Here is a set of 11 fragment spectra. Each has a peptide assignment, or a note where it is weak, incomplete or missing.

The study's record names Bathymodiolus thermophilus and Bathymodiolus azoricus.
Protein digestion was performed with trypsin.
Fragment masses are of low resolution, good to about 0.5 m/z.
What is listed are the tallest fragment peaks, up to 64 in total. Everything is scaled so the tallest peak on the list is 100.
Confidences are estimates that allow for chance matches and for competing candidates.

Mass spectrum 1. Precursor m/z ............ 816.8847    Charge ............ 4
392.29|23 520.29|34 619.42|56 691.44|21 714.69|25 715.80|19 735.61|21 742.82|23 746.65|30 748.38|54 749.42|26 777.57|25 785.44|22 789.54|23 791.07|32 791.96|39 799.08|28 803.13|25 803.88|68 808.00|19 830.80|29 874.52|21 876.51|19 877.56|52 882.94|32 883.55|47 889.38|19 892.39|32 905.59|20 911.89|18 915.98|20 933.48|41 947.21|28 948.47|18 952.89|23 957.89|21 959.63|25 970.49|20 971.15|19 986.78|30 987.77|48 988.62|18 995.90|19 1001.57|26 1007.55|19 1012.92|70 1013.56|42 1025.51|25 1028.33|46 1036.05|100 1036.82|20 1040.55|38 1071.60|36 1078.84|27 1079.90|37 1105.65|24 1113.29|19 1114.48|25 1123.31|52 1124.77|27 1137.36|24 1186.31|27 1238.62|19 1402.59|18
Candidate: FFDEN(deam)NNQIDSRTFVNESGVGTSANLPYK
Confidence: 0.20
Other possibilities: FFDENN(deam)NQIDSRTFVNESGVGTSANLPYK - 0.20; FFDENNN(deam)QIDSRTFVNESGVGTSANLPYK - 0.20; FFDENNNQIDSRTFVNESGVGTSANLPYK as its M+1 isotope - 0.15
Explained peaks (first sequence): [(520.29, "y4+"), (714.69, "y20+++"), (791.96, "b13++"), (892.39, "y17++"), (970.49, "y18++"), (1071.60, "y20++"), (1079.90, "b18++"), (1123.31, "b9+"), (1186.31, "b21++")]

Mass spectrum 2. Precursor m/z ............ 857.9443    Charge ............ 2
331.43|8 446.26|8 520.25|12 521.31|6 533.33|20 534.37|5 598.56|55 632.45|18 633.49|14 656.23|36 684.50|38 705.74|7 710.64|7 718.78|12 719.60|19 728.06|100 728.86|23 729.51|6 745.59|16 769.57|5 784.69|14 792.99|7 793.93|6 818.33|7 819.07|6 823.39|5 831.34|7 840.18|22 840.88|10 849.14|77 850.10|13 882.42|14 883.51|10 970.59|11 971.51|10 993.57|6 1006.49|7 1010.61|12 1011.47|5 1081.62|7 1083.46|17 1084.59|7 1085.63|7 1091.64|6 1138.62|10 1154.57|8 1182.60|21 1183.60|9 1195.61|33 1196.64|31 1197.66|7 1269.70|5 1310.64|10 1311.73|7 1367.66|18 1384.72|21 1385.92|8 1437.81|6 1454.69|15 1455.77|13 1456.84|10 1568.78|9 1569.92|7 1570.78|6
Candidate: FISGN(deam)GGAQHIVSDALK
Confidence: 0.99
Calculated mass: 1713.8686 Da; Precursor mass error: +3.2 ppm; Cleavages seen: 15 of 16
Explained peaks: [(331.43, "y3+"), (446.26, "y4+"), (520.25, "b5+"), (521.31, "b5+ 13C"), (533.33, "y5+"), (534.37, "y5+ 13C"), (598.56, "y12++"), (632.45, "y6+"), (656.23, "y13++"), (684.50, "y14++"), (728.06, "y15++"), (745.59, "y7+"), (784.69, "y16++"), (849.14, "precursor-H2O++"), (882.42, "y8+"), (883.51, "y8+ 13C"), (970.59, "b10+"), (993.57, "y9-NH3+"), (1010.61, "y9+"), (1011.47, "y9+ 13C"), (1081.62, "y10+"), (1083.46, "b11+"), (1084.59, "b11+ 13C"), (1138.62, "y11+"), (1154.57, "a12+"), (1182.60, "b12+"), (1183.60, "b12+ 13C"), (1195.61, "y12+"), (1196.64, "y12+ 13C"), (1269.70, "b13+"), (1310.64, "y13+"), (1311.73, "y13+ 13C"), (1367.66, "y14+"), (1384.72, "b14+"), (1385.92, "b14+ 13C"), (1454.69, "y15+"), (1568.78, "b16+"), (1569.92, "b16+ 13C")]

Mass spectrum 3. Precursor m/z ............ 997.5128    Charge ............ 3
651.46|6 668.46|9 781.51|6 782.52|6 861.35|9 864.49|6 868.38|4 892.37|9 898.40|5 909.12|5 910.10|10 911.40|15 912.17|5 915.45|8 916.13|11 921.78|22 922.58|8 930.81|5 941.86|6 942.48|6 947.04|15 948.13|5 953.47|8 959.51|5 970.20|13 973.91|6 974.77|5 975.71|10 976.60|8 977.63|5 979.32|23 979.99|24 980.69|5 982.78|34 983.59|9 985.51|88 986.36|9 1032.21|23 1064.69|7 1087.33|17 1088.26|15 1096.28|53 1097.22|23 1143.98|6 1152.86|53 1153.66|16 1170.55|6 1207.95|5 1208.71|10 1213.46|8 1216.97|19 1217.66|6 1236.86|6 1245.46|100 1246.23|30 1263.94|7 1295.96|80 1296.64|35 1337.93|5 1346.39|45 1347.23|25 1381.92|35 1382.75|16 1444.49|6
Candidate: INATTGQIQVAATGLNHETM(ox)PSYTLTIK as its M+1 isotope
Confidence: 0.40
Other possibilities: INATTGQIQVAATGLN(deam)HETM(ox)PSYTLTIK - 0.20; INATTGQIQ(deam)VAATGLNHETM(ox)PSYTLTIK - 0.15
Explained peaks (first sequence): [(668.46, "b7-H2O+"), (781.51, "b8-H2O+"), (861.35, "y15++"), (911.40, "y16++"), (921.78, "y26+++"), (947.04, "y17++"), (982.78, "y18++"), (1032.21, "y19++"), (1096.28, "y20++"), (1152.86, "y21++"), (1170.55, "y10+"), (1216.97, "y22++"), (1245.46, "y23++"), (1295.96, "y24++"), (1346.39, "y25++"), (1381.92, "y26++")]

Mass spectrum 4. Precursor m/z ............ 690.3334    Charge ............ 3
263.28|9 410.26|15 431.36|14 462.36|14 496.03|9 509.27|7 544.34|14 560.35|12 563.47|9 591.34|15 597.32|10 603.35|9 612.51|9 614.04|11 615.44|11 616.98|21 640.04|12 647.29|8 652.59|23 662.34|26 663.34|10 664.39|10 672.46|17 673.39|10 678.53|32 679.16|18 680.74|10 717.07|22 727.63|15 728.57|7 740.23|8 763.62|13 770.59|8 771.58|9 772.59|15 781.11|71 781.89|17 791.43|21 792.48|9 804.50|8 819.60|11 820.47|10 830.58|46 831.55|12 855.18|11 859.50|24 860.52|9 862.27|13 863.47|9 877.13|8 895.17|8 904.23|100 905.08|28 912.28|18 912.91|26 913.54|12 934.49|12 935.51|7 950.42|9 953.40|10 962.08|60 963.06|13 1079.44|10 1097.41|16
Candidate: LTDTTDTADYLDEALNAVK
Confidence: 0.90
Other possibilities: FDFVQEAIEKAEAETGER - 0.05
The fragments do not clearly separate these candidates.
Calculated mass: 2067.9848 Da; Precursor mass error: -3.1 ppm; Cleavages seen: 8 of 18
Explained peaks (first sequence): [(431.36, "y4+ or b4+"), (544.34, "y5+"), (615.44, "y6+"), (647.29, "b6+"), (763.62, "b14++"), (859.50, "y8+"), (860.52, "y8+ 13C"), (877.13, "b16++"), (934.49, "b9+"), (935.51, "b9+ 13C"), (962.08, "b18++"), (1097.41, "b10+")]

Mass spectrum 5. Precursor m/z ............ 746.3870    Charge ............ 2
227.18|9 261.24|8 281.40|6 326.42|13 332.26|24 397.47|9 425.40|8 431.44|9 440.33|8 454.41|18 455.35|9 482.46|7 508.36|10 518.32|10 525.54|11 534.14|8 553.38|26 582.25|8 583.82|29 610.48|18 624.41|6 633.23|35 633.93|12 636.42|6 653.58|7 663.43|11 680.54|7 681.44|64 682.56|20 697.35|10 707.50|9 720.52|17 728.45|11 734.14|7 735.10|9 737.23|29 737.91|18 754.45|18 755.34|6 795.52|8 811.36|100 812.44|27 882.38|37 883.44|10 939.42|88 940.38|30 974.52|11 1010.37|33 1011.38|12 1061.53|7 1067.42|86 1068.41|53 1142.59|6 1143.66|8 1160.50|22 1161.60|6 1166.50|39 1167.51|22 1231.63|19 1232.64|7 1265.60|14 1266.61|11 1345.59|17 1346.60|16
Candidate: not identified

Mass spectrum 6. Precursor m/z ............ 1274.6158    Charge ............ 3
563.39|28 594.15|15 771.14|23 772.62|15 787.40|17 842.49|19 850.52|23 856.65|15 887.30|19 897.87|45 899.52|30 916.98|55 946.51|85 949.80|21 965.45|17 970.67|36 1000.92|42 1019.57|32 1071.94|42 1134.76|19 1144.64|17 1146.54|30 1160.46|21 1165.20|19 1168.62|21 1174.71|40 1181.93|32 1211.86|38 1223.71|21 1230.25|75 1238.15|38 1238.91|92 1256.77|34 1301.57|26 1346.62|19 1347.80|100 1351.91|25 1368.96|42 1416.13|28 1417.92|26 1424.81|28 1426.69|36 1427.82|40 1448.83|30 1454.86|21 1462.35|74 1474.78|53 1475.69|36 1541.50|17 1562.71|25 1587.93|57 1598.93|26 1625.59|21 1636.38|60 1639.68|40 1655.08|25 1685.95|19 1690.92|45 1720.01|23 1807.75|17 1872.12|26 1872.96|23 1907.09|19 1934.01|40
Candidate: EQWAISAIASSQSANYNAN(deam)QVIGAPDSSLTLGDNEAK
Confidence: 0.40
Other possibilities: EQWAISAIASSQSANYNANQVIGAPDSSLTLGDNEAK as its M+1 isotope - 0.25; EQWAISAIASSQSANYNANQ(deam)VIGAPDSSLTLGDNEAK - 0.10; EQWAISAIASSQSANYN(deam)ANQVIGAPDSSLTLGDNEAK - 0.05
A deamidated peptide is hard to tell from a heavier isotope of the unmodified one.
Explained peaks (first sequence): [(899.52, "b8+"), (965.45, "y19++"), (970.67, "b9+"), (1000.92, "y20++"), (1134.76, "y11+"), (1144.64, "b11+"), (1174.71, "b22++"), (1238.91, "b24++"), (1346.62, "y13+"), (1417.92, "y14+"), (1426.69, "y28++"), (1462.35, "y29++"), (1474.78, "y15+"), (1475.69, "y15+ 13C"), (1587.93, "y16+"), (1690.92, "b16-NH3+")]

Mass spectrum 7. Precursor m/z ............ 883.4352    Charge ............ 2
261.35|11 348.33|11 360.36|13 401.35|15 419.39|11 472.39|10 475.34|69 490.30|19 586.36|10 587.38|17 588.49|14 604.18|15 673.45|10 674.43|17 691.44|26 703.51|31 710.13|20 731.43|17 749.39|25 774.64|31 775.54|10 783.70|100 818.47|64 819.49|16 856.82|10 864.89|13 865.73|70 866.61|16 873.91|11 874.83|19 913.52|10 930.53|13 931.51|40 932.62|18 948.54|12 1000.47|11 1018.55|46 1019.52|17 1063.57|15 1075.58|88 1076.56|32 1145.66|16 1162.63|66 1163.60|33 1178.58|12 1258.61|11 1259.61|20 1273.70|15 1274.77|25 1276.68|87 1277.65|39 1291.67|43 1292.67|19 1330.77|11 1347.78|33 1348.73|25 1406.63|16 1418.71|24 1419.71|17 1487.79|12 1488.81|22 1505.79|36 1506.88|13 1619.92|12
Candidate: SLFAANSGSLDDIDVNK
Confidence: 0.99
Calculated mass: 1764.8530 Da; Precursor mass error: +1.6 ppm; Cleavages seen: 15 of 16
Explained peaks: [(261.35, "y2+"), (348.33, "b3+"), (360.36, "y3+"), (401.35, "b4-H2O+"), (419.39, "b4+"), (472.39, "b5-H2O+"), (475.34, "y4+"), (490.30, "b5+"), (586.36, "b6-H2O+"), (587.38, "b6-NH3+"), (673.45, "b7-H2O+"), (674.43, "b7-NH3+"), (691.44, "b7+"), (703.51, "y6+"), (710.13, "y14++"), (731.43, "b8-NH3+"), (774.64, "y15-H2O++"), (783.70, "y15++"), (818.47, "y7+"), (819.49, "y7+ 13C"), (874.83, "precursor-H2O++"), (913.52, "y8-H2O+"), (930.53, "b10-H2O+"), (931.51, "y8+"), (932.62, "y8+ 13C"), (948.54, "b10+"), (1018.55, "y9+"), (1019.52, "y9+ 13C"), (1063.57, "b11+"), (1075.58, "y10+"), (1076.56, "y10+ 13C"), (1145.66, "y11-NH3+"), (1162.63, "y11+"), (1163.60, "y11+ 13C"), (1178.58, "b12+"), (1259.61, "y12-NH3+"), (1273.70, "b13-H2O+"), (1276.68, "y12+"), (1277.65, "y12+ 13C"), (1291.67, "b13+"), (1292.67, "b13+ 13C"), (1330.77, "y13-NH3+"), (1347.78, "y13+"), (1348.73, "y13+ 13C"), (1406.63, "b14+"), (1418.71, "y14+"), (1419.71, "y14+ 13C"), (1487.79, "b15-H2O+"), (1488.81, "b15-NH3+"), (1505.79, "b15+"), (1506.88, "b15+ 13C"), (1619.92, "b16+")]

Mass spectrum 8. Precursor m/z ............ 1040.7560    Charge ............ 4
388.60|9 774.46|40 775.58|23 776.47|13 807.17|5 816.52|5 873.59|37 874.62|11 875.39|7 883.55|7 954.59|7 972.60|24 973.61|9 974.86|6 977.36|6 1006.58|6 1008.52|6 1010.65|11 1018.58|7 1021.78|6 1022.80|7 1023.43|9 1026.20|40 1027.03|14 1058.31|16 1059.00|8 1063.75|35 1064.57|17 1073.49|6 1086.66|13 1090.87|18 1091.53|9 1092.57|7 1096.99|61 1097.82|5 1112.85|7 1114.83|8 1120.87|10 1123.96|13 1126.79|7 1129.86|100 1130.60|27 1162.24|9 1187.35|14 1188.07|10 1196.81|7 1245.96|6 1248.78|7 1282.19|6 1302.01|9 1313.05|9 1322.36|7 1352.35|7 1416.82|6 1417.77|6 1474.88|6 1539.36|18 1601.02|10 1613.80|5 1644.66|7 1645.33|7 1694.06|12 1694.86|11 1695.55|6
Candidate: ASDM(ox)ENTLGEKDN(deam)AEWKPLLIDENTNEIVVPTGTVGSR
Confidence: 0.30
Other possibilities: ASDM(ox)ENTLGEKDNAEWKPLLIDEN(deam)TNEIVVPTGTVGSR - 0.20; ASDM(ox)ENTLGEKDNAEWKPLLIDENTN(deam)EIVVPTGTVGSR - 0.15; ASDM(ox)EN(deam)TLGEKDNAEWKPLLIDENTNEIVVPTGTVGSR - 0.10
These differ only in where the modification sits.
Explained peaks (first sequence): [(774.46, "y8+"), (775.58, "y8+ 13C"), (873.59, "y9+"), (874.62, "y9+ 13C"), (954.59, "y10-H2O+"), (972.60, "y10+"), (973.61, "y10+ 13C"), (1026.20, "b27+++"), (1063.75, "b28+++"), (1096.99, "b29+++"), (1112.85, "y21++"), (1129.86, "b30+++"), (1130.60, "b20++"), (1162.24, "b31+++"), (1187.35, "b21++"), (1196.81, "y12-H2O+"), (1416.82, "b25++"), (1644.66, "b29++"), (1694.06, "b30++")]

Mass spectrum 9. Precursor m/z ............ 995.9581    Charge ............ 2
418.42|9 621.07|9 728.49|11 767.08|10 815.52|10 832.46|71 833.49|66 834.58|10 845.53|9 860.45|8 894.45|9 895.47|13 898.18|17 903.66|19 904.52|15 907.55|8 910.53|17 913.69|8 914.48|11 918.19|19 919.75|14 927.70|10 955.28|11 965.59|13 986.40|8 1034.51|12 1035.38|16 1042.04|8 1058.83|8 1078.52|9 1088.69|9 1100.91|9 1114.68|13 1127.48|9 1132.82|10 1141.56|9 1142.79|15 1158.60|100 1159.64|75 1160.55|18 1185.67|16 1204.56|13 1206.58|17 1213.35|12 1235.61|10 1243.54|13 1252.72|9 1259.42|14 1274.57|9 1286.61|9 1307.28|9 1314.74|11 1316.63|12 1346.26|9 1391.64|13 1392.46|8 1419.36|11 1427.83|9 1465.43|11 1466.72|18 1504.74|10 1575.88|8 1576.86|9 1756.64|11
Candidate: ELDEINN(deam)QMAPPLQYQS
Confidence: 0.40
Other possibilities: ELDEIN(deam)NQMAPPLQYQS - 0.25; ELDEINNQ(deam)MAPPLQYQS - 0.05
These differ only in where the modification sits.
Explained peaks (first sequence): [(815.52, "y7-NH3+"), (832.46, "y7+"), (1034.51, "y9+"), (1141.56, "b10-H2O+"), (1391.64, "y12+"), (1392.46, "y12+ 13C"), (1466.72, "b13+"), (1504.74, "y13+"), (1576.86, "b14-H2O+")]

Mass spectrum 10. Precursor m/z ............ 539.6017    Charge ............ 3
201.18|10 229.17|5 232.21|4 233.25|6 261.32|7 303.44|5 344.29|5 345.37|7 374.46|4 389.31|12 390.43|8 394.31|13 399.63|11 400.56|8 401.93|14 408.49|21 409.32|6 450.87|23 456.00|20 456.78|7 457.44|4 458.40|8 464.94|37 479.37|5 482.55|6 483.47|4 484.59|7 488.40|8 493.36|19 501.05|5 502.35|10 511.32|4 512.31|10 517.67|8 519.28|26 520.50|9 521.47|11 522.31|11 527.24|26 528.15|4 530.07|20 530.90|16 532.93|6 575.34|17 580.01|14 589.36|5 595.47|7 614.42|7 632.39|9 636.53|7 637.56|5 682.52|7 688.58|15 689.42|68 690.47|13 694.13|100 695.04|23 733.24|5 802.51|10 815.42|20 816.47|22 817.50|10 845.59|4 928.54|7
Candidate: SLEHNAYLGLEN(deam)GAK
Confidence: 0.90
Calculated mass: 1615.7842 Da; Precursor mass error: -0.6 ppm; Cleavages seen: 5 of 14
Explained peaks: [(201.18, "b2+"), (345.37, "y7++"), (401.93, "y8++"), (408.49, "b7++"), (456.00, "b8-H2O++"), (464.94, "b8++"), (493.36, "b9++"), (502.35, "y5-NH3+"), (519.28, "y5+"), (632.39, "y6+"), (689.42, "y7+"), (690.47, "y7+ 13C"), (802.51, "y8+"), (815.42, "b7+"), (928.54, "b8+")]

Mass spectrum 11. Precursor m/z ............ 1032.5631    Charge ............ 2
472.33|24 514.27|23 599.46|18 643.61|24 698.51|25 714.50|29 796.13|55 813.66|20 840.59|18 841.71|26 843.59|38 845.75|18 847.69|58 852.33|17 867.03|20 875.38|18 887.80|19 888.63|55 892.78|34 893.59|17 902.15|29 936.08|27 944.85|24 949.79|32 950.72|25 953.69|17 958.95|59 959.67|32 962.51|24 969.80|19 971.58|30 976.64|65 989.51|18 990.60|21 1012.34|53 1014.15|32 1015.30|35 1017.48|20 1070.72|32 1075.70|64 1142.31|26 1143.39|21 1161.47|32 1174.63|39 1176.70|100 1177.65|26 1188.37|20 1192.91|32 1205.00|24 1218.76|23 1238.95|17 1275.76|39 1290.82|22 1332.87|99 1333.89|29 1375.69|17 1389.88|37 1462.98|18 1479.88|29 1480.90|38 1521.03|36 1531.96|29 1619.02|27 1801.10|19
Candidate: AAIESLFGVTVENVTTSVVK
Confidence: 0.90
Calculated mass: 2063.1150 Da; Precursor mass error: -1.6 ppm; Cleavages seen: 10 of 19
Explained peaks: [(472.33, "b5+"), (714.50, "b7-H2O+"), (840.59, "y16++"), (847.69, "y8+"), (888.63, "b9+"), (971.58, "b10-H2O+"), (976.64, "y9+"), (989.51, "b10+"), (1070.72, "b11-H2O+"), (1075.70, "y10+"), (1176.70, "y11+"), (1177.65, "y11+ 13C"), (1275.76, "y12+"), (1332.87, "y13+"), (1333.89, "y13+ 13C"), (1479.88, "y14+"), (1531.96, "b15+"), (1801.10, "b18-H2O+")]